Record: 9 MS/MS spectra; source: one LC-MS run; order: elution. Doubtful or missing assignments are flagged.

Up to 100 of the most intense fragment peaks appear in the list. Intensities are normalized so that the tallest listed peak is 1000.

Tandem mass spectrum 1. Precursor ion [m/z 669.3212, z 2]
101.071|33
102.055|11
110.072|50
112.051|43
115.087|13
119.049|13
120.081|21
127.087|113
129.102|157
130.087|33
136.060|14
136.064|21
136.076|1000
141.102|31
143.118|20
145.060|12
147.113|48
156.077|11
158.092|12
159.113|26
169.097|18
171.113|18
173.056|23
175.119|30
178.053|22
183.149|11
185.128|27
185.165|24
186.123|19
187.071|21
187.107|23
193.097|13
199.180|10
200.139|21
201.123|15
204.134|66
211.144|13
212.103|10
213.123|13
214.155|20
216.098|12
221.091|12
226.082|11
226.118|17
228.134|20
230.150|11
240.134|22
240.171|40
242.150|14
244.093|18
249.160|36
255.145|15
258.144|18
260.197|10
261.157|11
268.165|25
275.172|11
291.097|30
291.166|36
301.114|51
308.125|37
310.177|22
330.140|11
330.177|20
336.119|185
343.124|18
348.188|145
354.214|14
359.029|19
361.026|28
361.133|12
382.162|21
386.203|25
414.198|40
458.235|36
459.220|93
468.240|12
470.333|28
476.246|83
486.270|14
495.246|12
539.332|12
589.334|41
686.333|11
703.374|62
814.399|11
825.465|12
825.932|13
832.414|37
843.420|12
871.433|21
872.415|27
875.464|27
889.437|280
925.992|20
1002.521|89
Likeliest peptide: N[+0.9840]GYLGENIQGSGK
P(correct): 99%
Other contenders: none found
Precursor neutral mass: 1336.628 Da
Order not shown by the fragments: N1-G2
Interpreted peaks:
136.076,immonium Y
889.437,y(9)
336.119,b(3)
129.102,y(1)-H2O
348.188,y(4)
459.220,y(5)-NH3
1002.521,y(10)
476.246,y(5)
204.134,y(2)
703.374,y(7)
301.114,int. GEN
147.113,y(1)
589.334,y(6)
414.198,int. LGEN
308.125,a(3)
832.414,y(8)
291.166,y(3)
458.235,y(5)-H2O
101.071,immonium Q
130.087,y(1)-NH3
872.415,y(9)-NH3
386.203,int. IQGS
173.056,b(2)
187.107,y(2)-NH3
871.433,y(9)-H2O
187.071,int. GE
200.139,int. NI-CO
214.155,int. IQ-CO
228.134,int. NI
143.118,int. LG-CO
330.177,y(4)-H2O
186.123,y(2)-H2O
244.093,int. EN
171.113,int. LG
242.150,int. IQ
193.097,int. GY-CO
216.098,int. EN-CO
221.091,int. GY
145.060,a(2)
814.399,y(8)-H2O
226.082,int. EN-H2O
102.055,immonium E
330.140,int. QGSG

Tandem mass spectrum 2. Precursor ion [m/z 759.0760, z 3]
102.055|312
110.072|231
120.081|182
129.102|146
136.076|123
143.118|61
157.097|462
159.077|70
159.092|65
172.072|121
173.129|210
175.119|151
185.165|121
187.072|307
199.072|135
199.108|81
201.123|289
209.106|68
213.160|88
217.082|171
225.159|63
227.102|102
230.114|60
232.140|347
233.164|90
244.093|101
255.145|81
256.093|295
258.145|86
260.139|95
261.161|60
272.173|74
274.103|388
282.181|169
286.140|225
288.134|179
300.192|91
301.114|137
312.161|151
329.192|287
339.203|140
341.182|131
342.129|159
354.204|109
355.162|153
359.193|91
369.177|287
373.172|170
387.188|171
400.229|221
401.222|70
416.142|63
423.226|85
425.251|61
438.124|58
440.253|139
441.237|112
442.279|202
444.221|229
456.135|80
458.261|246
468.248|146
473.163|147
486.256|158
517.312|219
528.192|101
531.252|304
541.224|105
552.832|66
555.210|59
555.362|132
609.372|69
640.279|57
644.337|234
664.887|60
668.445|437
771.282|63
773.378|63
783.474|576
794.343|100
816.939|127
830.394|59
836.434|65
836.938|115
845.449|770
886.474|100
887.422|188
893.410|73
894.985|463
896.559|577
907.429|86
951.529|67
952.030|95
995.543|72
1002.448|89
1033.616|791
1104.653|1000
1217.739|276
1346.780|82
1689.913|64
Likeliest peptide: VGESLVGDGNEIAHIDLILGPR isolated at M+1
P(correct): 99%
Other contenders: none found
Precursor neutral mass: 2274.206 Da (M+1 peak)
Order not shown by the fragments: V1-G2, D8-N10
Interpreted peaks:
1104.653,y(10)
1033.616,y(9)
845.449,y(16)^2+
896.559,y(8)
783.474,y(7)
894.985,y(17)^2+
157.097,b(2)
668.445,y(6)
274.103,int. GES
102.055,immonium E
187.072,int. GE
256.093,int. GES-H2O
201.123,int. SL
329.192,y(3)
1217.739,y(11)
458.261,a(5)
110.072,immonium H
286.140,b(3)
517.312,y(9)^2+
173.129,int. SL-CO
442.279,y(4)
217.082,int. ES
387.188,int. GESL
373.172,b(4)
282.181,int. SLV-H2O
486.256,b(5)
355.162,b(4)-H2O
175.119,y(1)
129.102,a(2)
468.248,b(5)-H2O
301.114,int. GNE
199.072,int. ES-H2O
555.362,y(5)
816.939,y(15)^2+
185.165,int. LV-CO
172.072,int. GN
836.938,y(16)-NH3^2+
244.093,int. NE
886.474,y(17)-NH3^2+
952.030,y(18)^2+ isotope
300.192,int. SLV
213.160,int. LV
258.145,a(3)
1346.780,y(12)
255.145,y(2)-NH3
272.173,y(2)
159.077,int. GE-CO
609.372,y(11)^2+
209.106,int. AH
951.529,y(18)^2+
552.832,y(10)^2+
416.142,int. DGNE
425.251,y(4)-NH3
664.887,y(12)-H2O^2+

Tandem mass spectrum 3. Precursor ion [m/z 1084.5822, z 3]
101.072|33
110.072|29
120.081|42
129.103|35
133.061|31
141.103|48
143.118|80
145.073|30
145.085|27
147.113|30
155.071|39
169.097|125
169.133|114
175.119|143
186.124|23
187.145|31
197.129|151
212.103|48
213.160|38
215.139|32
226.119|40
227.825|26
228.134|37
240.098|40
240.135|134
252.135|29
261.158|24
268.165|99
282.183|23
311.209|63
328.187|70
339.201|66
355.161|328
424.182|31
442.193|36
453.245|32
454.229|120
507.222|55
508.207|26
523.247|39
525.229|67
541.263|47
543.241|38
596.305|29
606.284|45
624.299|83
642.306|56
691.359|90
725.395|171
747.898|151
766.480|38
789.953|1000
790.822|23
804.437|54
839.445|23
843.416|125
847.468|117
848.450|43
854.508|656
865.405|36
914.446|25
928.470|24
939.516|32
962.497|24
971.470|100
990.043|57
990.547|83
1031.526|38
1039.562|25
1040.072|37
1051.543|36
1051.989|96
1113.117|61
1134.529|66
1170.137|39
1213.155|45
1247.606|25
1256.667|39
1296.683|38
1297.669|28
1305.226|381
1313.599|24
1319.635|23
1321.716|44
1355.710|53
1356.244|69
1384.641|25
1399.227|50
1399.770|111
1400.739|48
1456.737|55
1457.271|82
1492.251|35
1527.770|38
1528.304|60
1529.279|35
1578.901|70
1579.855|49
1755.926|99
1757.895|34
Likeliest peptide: VPAADSTPSSIFVTAIDTRPLAADPAVVIAER isolated at M+1
P(correct): 90%
Other contenders: none found
Precursor neutral mass: 3250.725 Da (M+1 peak)
Order not shown by the fragments: V1-P2, P8-S9, S10-I11, F12-V13, A15-I16, T18-D24, P25-E31
Interpreted peaks:
789.953,y(15)^2+
854.508,y(8)
1305.226,y(25)^2+
355.161,int. PAAD
197.129,b(2)
175.119,y(1)
240.135,int. PAA
169.097,int. PA
454.229,b(5)
847.468,y(16)^2+
169.133,a(2)
268.165,b(3)
990.547,y(19)^2+ isotope
624.299,b(7)-H2O
1578.901,y(15)
339.201,b(4)
311.209,a(4)
1113.117,y(21)^2+
990.043,y(19)^2+
642.306,b(7)
141.103,int. PA-CO
541.263,b(6)
1213.155,y(23)^2+
120.081,immonium F
523.247,b(6)-H2O
213.160,int. VI
543.241,int. PAADST
1296.683,y(25)-NH3^2+
442.193,int. PAADS
939.516,y(18)^2+
261.158,int. IF
282.183,int. PLA

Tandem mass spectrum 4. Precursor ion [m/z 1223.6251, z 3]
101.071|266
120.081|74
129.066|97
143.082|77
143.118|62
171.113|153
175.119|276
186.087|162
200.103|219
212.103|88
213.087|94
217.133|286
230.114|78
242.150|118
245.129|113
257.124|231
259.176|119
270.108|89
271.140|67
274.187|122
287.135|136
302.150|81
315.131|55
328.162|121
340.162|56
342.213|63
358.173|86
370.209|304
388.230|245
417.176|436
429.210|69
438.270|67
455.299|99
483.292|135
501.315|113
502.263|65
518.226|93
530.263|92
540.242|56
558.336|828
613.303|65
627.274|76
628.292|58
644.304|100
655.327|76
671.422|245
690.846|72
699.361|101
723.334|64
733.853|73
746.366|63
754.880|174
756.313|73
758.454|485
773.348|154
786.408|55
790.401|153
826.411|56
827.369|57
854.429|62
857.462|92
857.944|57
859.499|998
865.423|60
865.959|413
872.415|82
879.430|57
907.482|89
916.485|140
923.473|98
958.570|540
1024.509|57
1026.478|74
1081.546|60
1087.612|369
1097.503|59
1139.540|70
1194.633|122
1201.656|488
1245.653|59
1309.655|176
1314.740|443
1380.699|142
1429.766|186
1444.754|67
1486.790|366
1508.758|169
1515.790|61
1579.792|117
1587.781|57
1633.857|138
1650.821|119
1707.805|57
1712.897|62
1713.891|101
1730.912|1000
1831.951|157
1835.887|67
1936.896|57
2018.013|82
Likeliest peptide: LGAQIM[+15.9949]GVHTGLDAQAAGQTPFGDLNEVTSLGLNVR isolated at M+2
P(correct): 98%
Other contenders: none found
Precursor neutral mass: 3667.853 Da (M+2 peak)
Order not shown by the fragments: L1-G2, M6-H9, T10-G11
Interpreted peaks:
1730.912,y(16)
859.499,y(8)
558.336,y(5)
958.570,y(9)
1201.656,y(11)
758.454,y(7)
1314.740,y(12)
417.176,int. PFGD
865.959,y(16)^2+
1087.612,y(10)
1486.790,y(14)
370.209,b(4)
217.133,int. PF-CO
175.119,y(1)
101.071,immonium Q
671.422,y(6)
388.230,y(3)
257.124,int. GAQ
200.103,int. AQ
1429.766,y(13)
1309.655,b(13)
754.880,b(15)^2+
1508.758,b(15)
186.087,int. GQ
1831.951,y(17)
790.401,b(16)^2+
171.113,b(2)
1380.699,b(14)
916.485,y(17)^2+
1633.857,y(15)
287.135,int. GQT
483.292,b(5)
1194.633,b(12)
274.187,y(2)
328.162,int. QAAG
1650.821,b(17)
242.150,b(3)
1579.792,b(16)
501.315,y(4)
245.129,int. PF
1713.891,y(16)-NH3
644.304,int. PFGDLN
455.299,a(5)
923.473,b(9)
129.066,int. GA
530.263,int. PFGDL
907.482,y(17)-H2O^2+
212.103,int. QT-H2O
358.173,int. AGQT
302.150,int. PFG
230.114,int. QT
143.082,int. AA
655.327,b(13)^2+
120.081,immonium F
690.846,b(14)^2+
1444.754,b(15)-CH4SO
271.140,int. AQA
613.303,b(6)-NH3
342.213,a(4)
746.366,b(15)-NH3^2+
854.429,b(18)^2+
1712.897,y(16)-H2O
143.118,a(2)
1515.790,b(16)-CH4SO
1081.546,b(11)
1245.653,b(13)-CH4SO
315.131,int. DAQ

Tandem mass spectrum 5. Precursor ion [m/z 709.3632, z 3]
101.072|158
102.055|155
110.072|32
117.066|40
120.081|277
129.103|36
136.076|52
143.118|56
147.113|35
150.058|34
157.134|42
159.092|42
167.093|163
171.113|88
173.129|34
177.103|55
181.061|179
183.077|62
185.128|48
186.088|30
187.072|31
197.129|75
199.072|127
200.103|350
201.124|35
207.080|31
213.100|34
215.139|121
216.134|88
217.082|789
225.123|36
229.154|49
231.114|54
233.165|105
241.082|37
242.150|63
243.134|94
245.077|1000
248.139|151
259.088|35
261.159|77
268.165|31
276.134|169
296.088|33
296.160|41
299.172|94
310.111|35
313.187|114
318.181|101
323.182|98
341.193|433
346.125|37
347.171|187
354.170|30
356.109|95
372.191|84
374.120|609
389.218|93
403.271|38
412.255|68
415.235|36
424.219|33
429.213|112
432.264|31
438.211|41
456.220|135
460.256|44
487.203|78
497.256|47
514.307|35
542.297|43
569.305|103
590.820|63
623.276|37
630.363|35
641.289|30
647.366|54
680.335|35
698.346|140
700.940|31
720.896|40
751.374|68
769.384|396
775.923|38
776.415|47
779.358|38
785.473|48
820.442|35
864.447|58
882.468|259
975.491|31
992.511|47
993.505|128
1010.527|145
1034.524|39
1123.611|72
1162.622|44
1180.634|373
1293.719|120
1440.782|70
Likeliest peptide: DEELAQFLGLQIAELDH[+57.0215]K
P(correct): 90%
Other contenders: none found
Precursor neutral mass: 2125.068 Da
Order not shown by the fragments: D1-E2, A5-Q6
Interpreted peaks:
245.077,b(2)
217.082,a(2)
374.120,b(3)
341.193,y(2)
769.384,y(6)
1180.634,y(10)
200.103,int. AQ
120.081,immonium F
882.468,y(7)
347.171,int. AQF
276.134,int. QF
101.072,immonium Q
102.055,immonium E
248.139,int. QF-CO
1010.527,y(8)
698.346,y(5)
456.220,y(3)
993.505,y(8)-NH3
215.139,int. EL-CO
1293.719,y(11)
313.187,int. LAQ
233.165,int. FL-CO
569.305,y(4)
318.181,int. FLG
323.182,y(2)-H2O
356.109,b(3)-H2O
243.134,int. EL
299.172,int. GLQ
389.218,int. QFL
171.113,int. LG
487.203,b(4)
261.159,int. FL
1123.611,y(9)
1440.782,y(12)
412.255,int. LGLQ
751.374,y(6)-H2O
242.150,int. LQ
590.820,y(10)^2+
143.118,int. LG-CO
647.366,y(11)^2+
185.128,int. LA
497.256,y(8)-NH3^2+
992.511,y(8)-H2O
776.415,y(13)-NH3^2+
1162.622,y(10)-H2O
460.256,int. LAQF
157.134,int. LA-CO
438.211,y(3)-H2O
720.896,y(12)^2+
775.923,y(13)-H2O^2+
346.125,a(3)
225.123,int. EL-H2O
129.103,y(1)-H2O
820.442,y(14)^2+
147.113,y(1)
680.335,y(5)-H2O
110.072,immonium H

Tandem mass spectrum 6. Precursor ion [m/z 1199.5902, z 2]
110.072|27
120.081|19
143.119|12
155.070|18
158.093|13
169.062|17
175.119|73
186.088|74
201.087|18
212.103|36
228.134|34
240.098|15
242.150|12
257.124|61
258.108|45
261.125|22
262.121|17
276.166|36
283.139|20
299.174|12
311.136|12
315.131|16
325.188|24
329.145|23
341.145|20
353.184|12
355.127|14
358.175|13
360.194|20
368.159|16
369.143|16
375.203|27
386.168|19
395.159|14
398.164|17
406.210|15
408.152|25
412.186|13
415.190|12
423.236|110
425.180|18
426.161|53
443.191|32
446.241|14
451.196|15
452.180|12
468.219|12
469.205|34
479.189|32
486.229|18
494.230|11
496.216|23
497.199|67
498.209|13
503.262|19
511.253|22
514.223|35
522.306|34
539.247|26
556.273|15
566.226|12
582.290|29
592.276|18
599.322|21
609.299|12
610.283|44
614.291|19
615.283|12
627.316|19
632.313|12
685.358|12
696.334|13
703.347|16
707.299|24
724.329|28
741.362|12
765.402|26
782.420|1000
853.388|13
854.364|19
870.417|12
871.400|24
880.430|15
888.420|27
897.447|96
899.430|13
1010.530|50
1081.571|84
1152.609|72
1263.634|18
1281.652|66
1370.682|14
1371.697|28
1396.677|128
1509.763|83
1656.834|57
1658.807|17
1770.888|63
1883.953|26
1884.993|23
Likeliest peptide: ANAEGALNFIDEAALDPYVFTR isolated at M+1
P(correct): 98%
Other contenders: none found
Precursor neutral mass: 2397.166 Da (M+1 peak)
Order not shown by the fragments: A1-N2, P17-Y18
Interpreted peaks:
782.420,y(6)
1396.677,y(12)
423.236,y(3)
897.447,y(7)
1081.571,y(9)
1509.763,y(13)
186.088,b(2)
175.119,y(1)
1152.609,y(10)
497.199,b(6)-NH3
1281.652,y(11)
1770.888,y(15)
257.124,b(3)
1656.834,y(14)
426.161,b(5)-NH3
1010.530,y(8)
258.108,int. AEG
610.283,b(7)-NH3
276.166,y(2)
514.223,b(6)
522.306,y(4)
228.134,int. LN
443.191,b(5)
724.329,b(8)-NH3
888.420,b(9)
375.203,int. LNF
765.402,y(6)-NH3
1883.953,y(16)
871.400,b(9)-NH3
496.216,b(6)-H2O
329.145,int. AEGA
511.253,int. YVFT
261.125,int. PY
360.194,int. PYV
120.081,immonium F
627.316,b(7)
386.168,b(4)
425.180,b(5)-H2O
201.087,int. AE
486.229,a(6)
1263.634,y(11)-H2O
169.062,b(2)-NH3
262.121,int. NF
369.143,b(4)-NH3
368.159,b(4)-H2O
315.131,int. NAE
240.098,b(3)-NH3
880.430,y(7)-NH3
406.210,y(3)-NH3
446.241,int. ALNF
358.175,a(4)
158.093,a(2)
741.362,b(8)
870.417,b(9)-H2O
609.299,b(7)-H2O
299.174,int. ALN
242.150,int. GAL

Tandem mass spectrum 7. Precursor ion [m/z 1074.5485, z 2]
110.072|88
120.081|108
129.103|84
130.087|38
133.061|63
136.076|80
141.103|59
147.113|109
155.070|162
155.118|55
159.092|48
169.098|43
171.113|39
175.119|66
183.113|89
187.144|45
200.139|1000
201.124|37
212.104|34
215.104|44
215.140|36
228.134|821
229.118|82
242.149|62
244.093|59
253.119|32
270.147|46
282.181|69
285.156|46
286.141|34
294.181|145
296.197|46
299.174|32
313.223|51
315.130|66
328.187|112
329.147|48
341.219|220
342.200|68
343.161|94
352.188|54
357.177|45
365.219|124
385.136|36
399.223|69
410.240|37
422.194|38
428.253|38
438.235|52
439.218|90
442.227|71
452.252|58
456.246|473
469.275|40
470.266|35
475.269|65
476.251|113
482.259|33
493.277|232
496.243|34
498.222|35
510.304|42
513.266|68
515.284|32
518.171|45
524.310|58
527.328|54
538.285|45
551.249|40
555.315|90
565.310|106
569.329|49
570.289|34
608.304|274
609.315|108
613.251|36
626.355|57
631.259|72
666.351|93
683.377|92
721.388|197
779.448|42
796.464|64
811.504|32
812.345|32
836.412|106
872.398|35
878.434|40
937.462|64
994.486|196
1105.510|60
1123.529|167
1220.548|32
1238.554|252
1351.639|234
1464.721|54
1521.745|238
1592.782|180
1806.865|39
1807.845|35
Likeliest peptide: NILDVAGLLDEGTDIDQAFK isolated at M+1
P(correct): 99%
Other contenders: none found
Precursor neutral mass: 2147.082 Da (M+1 peak)
Order not shown by the fragments: N1-I2
Interpreted peaks:
200.139,a(2)
228.134,b(2)
456.246,b(4)
608.304,y(5)
1238.554,y(11)
1521.745,y(14)
1351.639,y(12)
493.277,y(4)
341.219,b(3)
721.388,y(6)
994.486,y(9)
1592.782,y(15)
1123.529,y(10)
294.181,y(2)
365.219,y(3)
476.251,y(4)-NH3
328.187,int. LDV
147.113,y(1)
120.081,immonium F
836.412,y(7)
343.161,int. DVAG
666.351,b(7)-NH3
683.377,b(7)
555.315,b(5)
439.218,b(4)-NH3
129.103,y(1)-H2O
229.118,int. LD
399.223,int. LDVA
342.200,int. ILD
315.130,int. DQA
475.269,y(4)-H2O
937.462,y(8)
796.464,b(8)
242.149,int. AGL
1105.510,y(10)-H2O
244.093,int. DQ
626.355,b(6)
1464.721,y(13)
438.235,b(4)-H2O
313.223,a(3)
538.285,b(5)-NH3
357.177,int. IDQ
215.104,int. DV
1806.865,y(17)
171.113,int. VA
428.253,a(4)
130.087,y(1)-NH3
201.124,int. LD-CO
286.141,int. DVA
1220.548,y(11)-H2O

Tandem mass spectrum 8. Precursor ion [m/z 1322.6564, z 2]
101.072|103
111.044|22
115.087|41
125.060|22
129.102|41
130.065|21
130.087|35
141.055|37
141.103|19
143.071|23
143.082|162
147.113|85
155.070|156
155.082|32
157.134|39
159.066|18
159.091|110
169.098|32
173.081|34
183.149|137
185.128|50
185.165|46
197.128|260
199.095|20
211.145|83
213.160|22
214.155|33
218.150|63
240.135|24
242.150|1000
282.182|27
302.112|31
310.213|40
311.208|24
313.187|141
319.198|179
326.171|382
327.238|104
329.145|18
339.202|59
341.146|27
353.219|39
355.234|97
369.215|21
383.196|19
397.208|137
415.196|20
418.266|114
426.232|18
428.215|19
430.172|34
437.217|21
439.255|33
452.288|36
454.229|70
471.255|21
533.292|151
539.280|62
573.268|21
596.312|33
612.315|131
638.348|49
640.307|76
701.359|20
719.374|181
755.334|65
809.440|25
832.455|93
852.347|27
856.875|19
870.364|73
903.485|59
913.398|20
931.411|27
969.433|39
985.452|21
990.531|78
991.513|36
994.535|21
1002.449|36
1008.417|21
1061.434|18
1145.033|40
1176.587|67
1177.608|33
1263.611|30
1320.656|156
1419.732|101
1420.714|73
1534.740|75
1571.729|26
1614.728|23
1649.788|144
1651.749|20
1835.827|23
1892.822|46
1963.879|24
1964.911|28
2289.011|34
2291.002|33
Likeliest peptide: AAVIPLDAGWN[+0.9840]DVGSWSALWDVTAK isolated at M+1
P(correct): 90%
Other contenders: none found
Precursor neutral mass: 2643.298 Da (M+1 peak)
Order not shown by the fragments: L6-W10, G14-W16
Interpreted peaks:
242.150,b(3)
326.171,int. PLD
719.374,y(6)
319.198,y(3)
143.082,b(2)
1320.656,y(12)
533.292,y(5)
1649.788,y(15)
397.208,int. PLDA
183.149,int. IP-CO
418.266,y(4)
159.091,immonium W
327.238,a(4)
1419.732,y(13)
355.234,b(4)
832.455,y(7)
147.113,y(1)
211.145,int. IP
990.531,y(9)
640.307,int. PLDAGW
1534.740,y(14)
454.229,int. PLDAG
218.150,y(2)
903.485,y(8)
185.128,int. AL
185.165,int. VI-CO
129.102,y(1)-H2O
115.087,a(2)
310.213,int. VIP
1145.033,y(21)^2+
157.134,int. AL-CO
452.288,b(5)
130.087,y(1)-NH3
430.172,int. DAGW
214.155,a(3)
439.255,int. IPLD
302.112,int. WN[+0.9840]
213.160,int. VI
994.535,b(10)
415.196,int. LWD
701.359,y(6)-H2O

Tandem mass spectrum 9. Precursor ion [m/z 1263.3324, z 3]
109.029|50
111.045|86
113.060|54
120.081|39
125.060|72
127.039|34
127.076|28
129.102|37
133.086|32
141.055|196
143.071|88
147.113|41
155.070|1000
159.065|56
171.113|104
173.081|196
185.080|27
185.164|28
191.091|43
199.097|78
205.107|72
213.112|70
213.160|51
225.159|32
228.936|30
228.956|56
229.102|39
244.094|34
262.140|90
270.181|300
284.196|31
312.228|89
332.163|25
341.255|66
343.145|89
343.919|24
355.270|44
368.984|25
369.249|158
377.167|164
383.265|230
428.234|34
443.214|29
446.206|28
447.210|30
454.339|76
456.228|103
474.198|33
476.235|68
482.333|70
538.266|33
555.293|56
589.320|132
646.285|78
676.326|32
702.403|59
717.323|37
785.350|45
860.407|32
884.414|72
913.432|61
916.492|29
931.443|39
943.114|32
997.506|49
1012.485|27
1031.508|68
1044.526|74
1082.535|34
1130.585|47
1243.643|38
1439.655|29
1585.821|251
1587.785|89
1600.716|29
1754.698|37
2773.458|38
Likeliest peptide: VAVVLPAYN[+0.9840]AEATLLATFNEIPMNIVDDVILVDDK isolated at M+1
P(correct): 45%
Other contenders: VAVVLPAYNAEATLLATFN[+0.9840]EIPMNIVDDVILVDDK isolated at M+1 (40%); VAVVLPAYNAEATLLATFNEIPMNIVDDVILVDDK isolated at M+2 (10%)
Precursor neutral mass: 3786.975 Da (M+1 peak)
Interpreted peaks, assuming the first:
270.181,b(3)
1585.821,y(14)
383.265,int. AVVL
377.167,y(3)
369.249,b(4)
589.320,y(5)
171.113,b(2)
456.228,int. IPMN
262.140,y(2)
312.228,int. VVL
343.145,int. PMN
454.339,a(5)
482.333,b(5)
476.235,y(4)
341.255,a(4)
702.403,y(6)
555.293,int. PMNIV
1130.585,y(10)
147.113,y(1)
120.081,immonium F
129.102,y(1)-H2O
443.214,int. IVDD
916.492,y(8)
332.163,int. PAY

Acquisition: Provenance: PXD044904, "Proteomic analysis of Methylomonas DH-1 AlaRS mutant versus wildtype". The sample derives from Methylomonas sp. The study asks why a single-point mutation (L219M) in alanyl-tRNA synthetase raises lactate tolerance in the methanotroph Methylomonas sp. DH-1. Whole-cell proteomes of strains carrying wild-type AlaRS or AlaRS L219M were compared under normal growth and lactate stress. Sample details: strain: DH-1; material: cells; medium: nitrate mineral salts medium with 20% methane. Digestion: trypsin. The mass spectrometer used was Q Exactive Plus, with HCD as the fragmentation method.